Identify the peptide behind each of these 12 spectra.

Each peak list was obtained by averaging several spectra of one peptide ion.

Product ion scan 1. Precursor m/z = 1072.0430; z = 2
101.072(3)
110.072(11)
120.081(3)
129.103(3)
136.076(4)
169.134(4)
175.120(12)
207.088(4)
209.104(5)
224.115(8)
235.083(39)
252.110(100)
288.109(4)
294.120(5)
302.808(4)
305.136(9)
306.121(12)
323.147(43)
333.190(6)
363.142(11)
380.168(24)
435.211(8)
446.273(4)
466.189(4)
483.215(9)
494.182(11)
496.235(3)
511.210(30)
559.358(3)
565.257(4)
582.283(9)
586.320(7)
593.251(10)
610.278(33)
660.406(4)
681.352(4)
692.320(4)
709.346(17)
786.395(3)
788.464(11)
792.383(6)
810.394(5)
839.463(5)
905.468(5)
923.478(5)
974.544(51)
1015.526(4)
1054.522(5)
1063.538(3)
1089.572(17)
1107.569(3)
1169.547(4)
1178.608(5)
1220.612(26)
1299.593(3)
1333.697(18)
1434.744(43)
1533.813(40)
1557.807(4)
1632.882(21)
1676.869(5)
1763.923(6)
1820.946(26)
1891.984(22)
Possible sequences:
1. NHAGMVVTLMDWGATLLSAR - 0.99
Explained intensity: 89% | Cleavages seen: 16 of 19
Marked peaks:
110.07 → H immonium
175.12 → y1
209.10 → internal HA
224.12 → a2
235.08 → b2-NH3
252.11 → b2
305.14 → b3-H2O
306.12 → b3-NH3
323.15 → b3
333.19 → y3
363.14 → b4-NH3
380.17 → b4
446.27 → y4
483.22 → a5
494.18 → b5-NH3
511.21 → b5
559.36 → y5
582.28 → a6
593.25 → b6-NH3
610.28 → b6
660.41 → y6
681.35 → a7
692.32 → b7-NH3
709.35 → b7
788.46 → y8
792.38 → b8-H2O
810.39 → b8
905.47 → b9-H2O
923.48 → b9
974.54 → y9
1054.52 → b10
1063.54 → prec-NH3 2+
1089.57 → y10
1169.55 → b11
1220.61 → y11
1333.70 → y12
1434.74 → y13
1533.81 → y14
1632.88 → y15
1763.92 → y16
1820.95 → y17
1891.98 → y18

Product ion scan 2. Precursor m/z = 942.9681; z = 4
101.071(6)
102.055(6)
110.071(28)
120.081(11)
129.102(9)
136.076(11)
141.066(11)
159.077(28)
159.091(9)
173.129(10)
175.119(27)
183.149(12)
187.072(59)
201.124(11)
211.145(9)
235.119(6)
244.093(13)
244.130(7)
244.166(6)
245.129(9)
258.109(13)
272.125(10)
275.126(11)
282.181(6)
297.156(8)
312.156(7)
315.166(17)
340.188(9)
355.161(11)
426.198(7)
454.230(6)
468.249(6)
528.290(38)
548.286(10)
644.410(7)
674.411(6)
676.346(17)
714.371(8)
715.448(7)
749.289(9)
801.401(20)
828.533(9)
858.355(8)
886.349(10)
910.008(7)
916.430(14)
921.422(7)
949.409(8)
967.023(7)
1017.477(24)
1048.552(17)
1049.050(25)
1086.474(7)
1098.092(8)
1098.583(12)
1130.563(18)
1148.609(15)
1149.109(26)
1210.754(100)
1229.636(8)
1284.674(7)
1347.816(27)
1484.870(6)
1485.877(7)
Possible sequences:
1. PFFGVQPALVDNEGNPLEGATEGSLVITDSWPGQAR - 0.90
Explained intensity: 31% | Cleavages seen: 11 of 35
Marked peaks:
101.07 → Q immonium
102.06 → E immonium
120.08 → F immonium
159.09 → W immonium
175.12 → y1
245.13 → b2
258.11 → internal EGA
282.18 → internal PAL
297.16 → internal QPA
340.19 → internal PLE
454.23 → internal NPLE
468.25 → internal PLEGA
528.29 → y5
548.29 → b5
676.35 → b6
714.37 → y6
801.40 → y7
916.43 → y8
1017.48 → y9
1130.56 → y10
1229.64 → y11

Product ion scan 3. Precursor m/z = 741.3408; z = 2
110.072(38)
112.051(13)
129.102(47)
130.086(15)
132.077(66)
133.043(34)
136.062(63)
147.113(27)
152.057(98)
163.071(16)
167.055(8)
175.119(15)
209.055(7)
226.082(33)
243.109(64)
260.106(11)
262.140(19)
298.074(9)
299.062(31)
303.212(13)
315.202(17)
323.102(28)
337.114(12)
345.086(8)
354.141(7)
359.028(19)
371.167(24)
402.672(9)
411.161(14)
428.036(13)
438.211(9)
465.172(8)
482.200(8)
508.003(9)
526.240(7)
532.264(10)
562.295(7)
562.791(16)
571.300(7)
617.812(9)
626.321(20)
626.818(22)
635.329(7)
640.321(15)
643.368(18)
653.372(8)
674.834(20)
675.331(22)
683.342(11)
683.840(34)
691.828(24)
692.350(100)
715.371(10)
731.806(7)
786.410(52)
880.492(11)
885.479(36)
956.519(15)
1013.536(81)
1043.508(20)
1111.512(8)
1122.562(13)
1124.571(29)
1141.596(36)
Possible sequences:
1. NQQGAVAS(+79.97)RIDKD - 0.99
Explained intensity: 36% | Cleavages seen: 3 of 12
Marked peaks:
226.08 → b2-NH3
243.11 → b2
262.14 → y2
354.14 → b3-NH3
371.17 → b3
411.16 → b4-NH3
482.20 → b5-NH3
571.30 → y11-H3PO4 2+
635.33 → y12-H3PO4 2+
692.35 → prec-H3PO4 2+
715.37 → y6-H3PO4
786.41 → y7-H3PO4
885.48 → y8-H3PO4
956.52 → y9-H3PO4
1013.54 → y10-H3PO4
1111.51 → y10
1122.56 → b11-H3PO4
1141.60 → y11-H3PO4

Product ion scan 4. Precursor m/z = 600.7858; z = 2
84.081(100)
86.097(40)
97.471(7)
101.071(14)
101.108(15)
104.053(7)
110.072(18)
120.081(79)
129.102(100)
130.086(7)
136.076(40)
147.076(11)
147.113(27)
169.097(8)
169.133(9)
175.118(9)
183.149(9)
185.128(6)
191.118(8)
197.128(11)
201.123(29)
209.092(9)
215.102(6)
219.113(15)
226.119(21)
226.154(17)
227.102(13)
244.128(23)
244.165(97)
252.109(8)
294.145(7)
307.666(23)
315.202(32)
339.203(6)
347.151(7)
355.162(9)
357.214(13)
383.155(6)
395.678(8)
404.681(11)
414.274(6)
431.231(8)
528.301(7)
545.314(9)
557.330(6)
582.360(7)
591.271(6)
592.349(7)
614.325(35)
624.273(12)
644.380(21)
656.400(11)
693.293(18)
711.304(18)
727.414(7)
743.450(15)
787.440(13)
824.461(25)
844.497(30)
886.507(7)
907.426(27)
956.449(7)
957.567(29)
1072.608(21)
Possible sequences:
1. NHDTGVSPVFAG - 0.99
Explained intensity: 18% | Cleavages seen: 6 of 11
Marked peaks:
110.07 → H immonium
120.08 → F immonium
147.08 → y2
252.11 → b2
294.15 → y3
347.15 → b7-H2O 2+
395.68 → b8-H2O 2+
404.68 → b8 2+
624.27 → b6
693.29 → b7-H2O
711.30 → b7
907.43 → b9

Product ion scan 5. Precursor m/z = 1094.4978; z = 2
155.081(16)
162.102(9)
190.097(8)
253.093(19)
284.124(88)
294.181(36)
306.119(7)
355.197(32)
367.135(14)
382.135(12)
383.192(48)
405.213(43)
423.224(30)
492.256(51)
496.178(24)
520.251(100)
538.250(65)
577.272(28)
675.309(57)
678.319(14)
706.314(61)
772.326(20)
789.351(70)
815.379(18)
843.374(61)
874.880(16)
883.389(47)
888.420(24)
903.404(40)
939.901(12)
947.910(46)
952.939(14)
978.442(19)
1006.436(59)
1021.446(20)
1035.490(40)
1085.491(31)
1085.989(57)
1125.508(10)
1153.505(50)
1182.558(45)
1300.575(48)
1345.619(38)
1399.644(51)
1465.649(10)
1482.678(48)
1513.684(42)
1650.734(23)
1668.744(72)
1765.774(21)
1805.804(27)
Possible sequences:
1. PGEVHGEHYFFVNHDEFK - 0.99
Explained intensity: 98% | Cleavages seen: 16 of 17
Marked peaks:
155.08 → b2
253.09 → internal HD
284.12 → b3
294.18 → y2
355.20 → a4
367.14 → internal NHD
382.14 → internal HDE
383.19 → b4
405.21 → y3-H2O
423.22 → y3
492.26 → a5
496.18 → internal NHDE
520.25 → b5
538.25 → y4
577.27 → b6
675.31 → y5
678.32 → a7
706.31 → b7
772.33 → y6-NH3
789.35 → y6
815.38 → a8
843.37 → b8
874.88 → b15-NH3 2+
883.39 → b15 2+
888.42 → y7
903.40 → y14 2+
947.91 → b16 2+
952.94 → y15 2+
978.44 → a9
1006.44 → b9
1021.45 → b17 2+
1035.49 → y8
1085.49 → prec-H2O 2+
1085.99 → prec-NH3 2+
1125.51 → a10
1153.51 → b10
1182.56 → y9
1300.58 → b11
1345.62 → y10
1399.64 → b12
1465.65 → y11-NH3
1482.68 → y11
1513.68 → b13
1650.73 → b14
1668.74 → y13
1765.77 → b15
1805.80 → y14

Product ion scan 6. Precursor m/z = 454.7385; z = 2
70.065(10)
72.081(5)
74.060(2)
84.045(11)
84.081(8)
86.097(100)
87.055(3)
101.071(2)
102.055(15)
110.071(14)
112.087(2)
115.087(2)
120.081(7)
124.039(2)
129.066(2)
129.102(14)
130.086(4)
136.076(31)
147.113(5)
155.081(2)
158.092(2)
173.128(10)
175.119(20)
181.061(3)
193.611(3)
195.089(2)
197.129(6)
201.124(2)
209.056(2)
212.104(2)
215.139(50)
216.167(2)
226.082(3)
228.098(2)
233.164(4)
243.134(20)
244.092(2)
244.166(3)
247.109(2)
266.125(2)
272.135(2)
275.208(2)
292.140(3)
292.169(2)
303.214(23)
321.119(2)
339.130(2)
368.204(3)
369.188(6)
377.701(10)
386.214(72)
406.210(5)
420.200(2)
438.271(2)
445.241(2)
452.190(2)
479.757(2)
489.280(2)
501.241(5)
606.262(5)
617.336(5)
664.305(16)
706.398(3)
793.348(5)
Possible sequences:
1. PGHQADKR - 0.99
Explained intensity: 23% | Cleavages seen: 6 of 7
Marked peaks:
70.07 → P immonium
84.05 → Q-NH3 immonium
84.08 → K-NH3 immonium
101.07 → Q immonium
110.07 → H immonium
112.09 → R-NH3 immonium
155.08 → b2
158.09 → y1-NH3
175.12 → y1
292.14 → b3
303.21 → y2
369.19 → y6-NH3 2+
377.70 → y6 2+
406.21 → y7 2+
420.20 → b4
489.28 → y4
606.26 → b6
617.34 → y5

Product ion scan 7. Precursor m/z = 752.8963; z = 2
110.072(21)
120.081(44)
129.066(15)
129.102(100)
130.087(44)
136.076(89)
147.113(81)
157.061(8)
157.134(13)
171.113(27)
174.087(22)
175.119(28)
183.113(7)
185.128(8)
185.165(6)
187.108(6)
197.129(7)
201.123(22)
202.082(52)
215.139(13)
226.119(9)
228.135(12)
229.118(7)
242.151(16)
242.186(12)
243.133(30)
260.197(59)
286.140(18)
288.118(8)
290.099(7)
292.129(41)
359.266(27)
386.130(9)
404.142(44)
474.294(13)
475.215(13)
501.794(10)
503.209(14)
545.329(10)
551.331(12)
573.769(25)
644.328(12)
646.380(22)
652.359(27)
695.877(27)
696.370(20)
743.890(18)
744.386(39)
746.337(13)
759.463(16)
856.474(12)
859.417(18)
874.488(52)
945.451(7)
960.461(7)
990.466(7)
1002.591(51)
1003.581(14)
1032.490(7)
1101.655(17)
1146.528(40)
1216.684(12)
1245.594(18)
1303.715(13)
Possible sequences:
1. NSSDVKDITADVLK - 0.99
Explained intensity: 72% | Cleavages seen: 13 of 13
Marked peaks:
129.10 → y1-H2O
130.09 → y1-NH3
147.11 → y1
174.09 → a2
197.13 → internal IT-H2O
201.12 → internal DI-CO
202.08 → b2
215.14 → internal IT
229.12 → internal DI
242.19 → y2-H2O
260.20 → y2
286.14 → internal ADV
288.12 → internal TAD
290.10 → internal SSD
359.27 → y3
386.13 → b4-H2O
404.14 → b4
474.29 → y4
475.22 → a5
501.79 → y9 2+
503.21 → b5
545.33 → y5
551.33 → y10 2+
573.77 → b11 2+
646.38 → y6
652.36 → y12 2+
695.88 → y13 2+
696.37 → y13 2+ isotope
743.89 → prec-H2O 2+
744.39 → prec-NH3 2+
746.34 → b7
759.46 → y7
856.47 → y8-H2O
859.42 → b8
874.49 → y8
960.46 → b9
1002.59 → y9
1003.58 → y9 isotope
1101.66 → y10
1146.53 → b11
1216.68 → y11
1245.59 → b12
1303.72 → y12

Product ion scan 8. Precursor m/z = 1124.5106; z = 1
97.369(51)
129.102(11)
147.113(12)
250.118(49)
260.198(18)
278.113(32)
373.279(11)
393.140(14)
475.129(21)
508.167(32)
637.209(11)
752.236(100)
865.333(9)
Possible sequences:
1. NYDDEDILK - 0.99
Explained intensity: 84% | Cleavages seen: 7 of 8
Marked peaks:
129.10 → y1-H2O
147.11 → y1
250.12 → a2
260.20 → y2
278.11 → b2
373.28 → y3
393.14 → b3
475.13 → internal DDED
508.17 → b4
637.21 → b5
752.24 → b6

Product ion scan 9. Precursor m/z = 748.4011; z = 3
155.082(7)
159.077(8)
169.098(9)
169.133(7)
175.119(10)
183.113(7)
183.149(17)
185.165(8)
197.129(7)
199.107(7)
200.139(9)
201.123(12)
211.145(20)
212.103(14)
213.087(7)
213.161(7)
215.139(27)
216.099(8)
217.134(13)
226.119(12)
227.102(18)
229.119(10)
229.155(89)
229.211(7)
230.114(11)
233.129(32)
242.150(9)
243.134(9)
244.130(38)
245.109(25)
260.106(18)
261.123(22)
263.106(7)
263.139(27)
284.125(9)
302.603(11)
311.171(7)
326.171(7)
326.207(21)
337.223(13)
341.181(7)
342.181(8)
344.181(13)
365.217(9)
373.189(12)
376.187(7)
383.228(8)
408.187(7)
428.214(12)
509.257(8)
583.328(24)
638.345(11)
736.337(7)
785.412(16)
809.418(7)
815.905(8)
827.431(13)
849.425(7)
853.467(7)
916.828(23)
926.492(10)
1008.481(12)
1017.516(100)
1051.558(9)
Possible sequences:
1. MQILADLLNTIPAINSAAMSR - 0.90
Explained intensity: 19% | Cleavages seen: 7 of 20
Marked peaks:
175.12 → y1
260.11 → b2
373.19 → b3
509.26 → y10 2+
736.34 → y7
785.41 → b7
849.43 → y8
1017.52 → y10

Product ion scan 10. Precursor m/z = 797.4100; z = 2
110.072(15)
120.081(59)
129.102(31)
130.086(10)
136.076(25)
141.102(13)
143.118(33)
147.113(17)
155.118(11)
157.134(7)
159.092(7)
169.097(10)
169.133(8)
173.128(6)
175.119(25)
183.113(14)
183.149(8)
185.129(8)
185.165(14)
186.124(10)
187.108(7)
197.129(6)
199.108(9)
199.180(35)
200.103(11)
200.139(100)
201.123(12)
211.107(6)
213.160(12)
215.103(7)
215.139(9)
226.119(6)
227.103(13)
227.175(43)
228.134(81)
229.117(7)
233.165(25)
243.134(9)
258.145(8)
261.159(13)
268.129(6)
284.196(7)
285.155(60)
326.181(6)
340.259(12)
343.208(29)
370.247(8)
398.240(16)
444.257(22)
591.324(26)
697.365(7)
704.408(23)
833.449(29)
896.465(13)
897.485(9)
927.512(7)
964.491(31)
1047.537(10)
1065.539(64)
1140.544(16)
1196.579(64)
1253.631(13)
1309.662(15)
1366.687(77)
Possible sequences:
1. NIGLMTMELFTPAR - 0.99
Explained intensity: 65% | Cleavages seen: 11 of 13
Marked peaks:
120.08 → F immonium
141.10 → internal PA-CO
169.10 → internal PA
175.12 → y1
199.11 → internal TP
200.14 → a2
211.11 → b2-NH3
215.14 → internal EL-CO
228.13 → b2
233.17 → internal LF-CO
243.13 → internal EL
261.16 → internal LF
268.13 → b3-NH3
284.20 → internal IGL
285.16 → b3
326.18 → y3-NH3
343.21 → y3
370.25 → a4
398.24 → b4
444.26 → y4
591.32 → y5
704.41 → y6
833.45 → y7
964.49 → y8
1047.54 → y9-H2O
1065.54 → y9
1196.58 → y10
1309.66 → y11
1366.69 → y12

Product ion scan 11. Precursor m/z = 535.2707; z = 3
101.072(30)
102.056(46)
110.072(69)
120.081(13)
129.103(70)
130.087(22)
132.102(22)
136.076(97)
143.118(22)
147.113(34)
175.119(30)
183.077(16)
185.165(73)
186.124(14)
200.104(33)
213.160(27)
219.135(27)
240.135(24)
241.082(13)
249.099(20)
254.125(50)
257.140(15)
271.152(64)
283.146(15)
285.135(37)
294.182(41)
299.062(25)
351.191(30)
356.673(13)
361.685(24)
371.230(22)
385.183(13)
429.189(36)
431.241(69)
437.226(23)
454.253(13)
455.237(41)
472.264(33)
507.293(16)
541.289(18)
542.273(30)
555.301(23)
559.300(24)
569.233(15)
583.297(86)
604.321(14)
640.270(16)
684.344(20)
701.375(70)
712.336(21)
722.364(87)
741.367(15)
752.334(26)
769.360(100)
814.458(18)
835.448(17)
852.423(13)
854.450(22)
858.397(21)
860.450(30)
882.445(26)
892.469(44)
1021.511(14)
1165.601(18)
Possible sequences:
1. NRPSQEGLYQHFK - 0.99
Explained intensity: 63% | Cleavages seen: 10 of 12
Marked peaks:
101.07 → Q immonium
102.06 → E immonium
110.07 → H immonium
120.08 → F immonium
129.10 → y1-H2O
130.09 → y1-NH3
147.11 → y1
254.13 → b2-NH3
257.14 → internal HF-CO
271.15 → b2
283.15 → b5-H2O 2+
285.14 → internal HF
294.18 → y2
356.67 → b6 2+
361.69 → y5 2+
385.18 → b7 2+
429.19 → internal YQH
431.24 → y3
437.23 → b4-H2O
455.24 → b4
541.29 → y4-H2O
542.27 → y4-NH3
555.30 → a5
559.30 → y4
583.30 → b5
684.34 → a6
712.34 → b6
722.36 → y5
741.37 → a7
752.33 → b7-NH3
769.36 → b7
835.45 → y6
854.45 → a8
882.45 → b8
892.47 → y7
1021.51 → y8

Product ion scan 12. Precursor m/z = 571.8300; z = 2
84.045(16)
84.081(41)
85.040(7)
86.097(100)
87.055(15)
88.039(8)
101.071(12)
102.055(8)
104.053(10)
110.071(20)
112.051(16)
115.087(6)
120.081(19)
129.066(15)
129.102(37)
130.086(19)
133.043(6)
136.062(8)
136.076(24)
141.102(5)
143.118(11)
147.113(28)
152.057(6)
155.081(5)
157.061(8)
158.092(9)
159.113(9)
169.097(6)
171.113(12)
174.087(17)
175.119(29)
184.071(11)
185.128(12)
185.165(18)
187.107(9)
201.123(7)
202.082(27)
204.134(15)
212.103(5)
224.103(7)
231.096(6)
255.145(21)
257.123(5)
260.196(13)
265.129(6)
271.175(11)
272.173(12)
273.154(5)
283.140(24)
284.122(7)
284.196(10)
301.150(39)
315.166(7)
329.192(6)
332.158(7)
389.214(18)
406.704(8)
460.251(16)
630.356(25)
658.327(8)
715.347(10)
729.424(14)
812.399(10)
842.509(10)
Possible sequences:
1. NSVLVGLAGQGK - 0.99
Explained intensity: 60% | Cleavages seen: 8 of 11
Marked peaks:
84.05 → Q-NH3 immonium
84.08 → K-NH3 immonium
86.10 → L/I immonium
87.06 → a1
101.07 → Q immonium
129.07 → internal AG
129.10 → y1-H2O
130.09 → y1-NH3
143.12 → internal GL-CO
147.11 → y1
171.11 → internal GL
174.09 → a2
184.07 → b2-H2O
185.13 → internal LA
187.11 → y2-NH3
202.08 → b2
204.13 → y2
257.12 → internal AGQ
273.15 → a3
283.14 → b3-H2O
284.12 → b3-NH3
301.15 → b3
315.17 → y3-NH3
389.21 → y4
460.25 → y5
630.36 → y7
729.42 → y8
842.51 → y9

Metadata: Organism of origin: Escherichia coli. Fragmentation = HCD.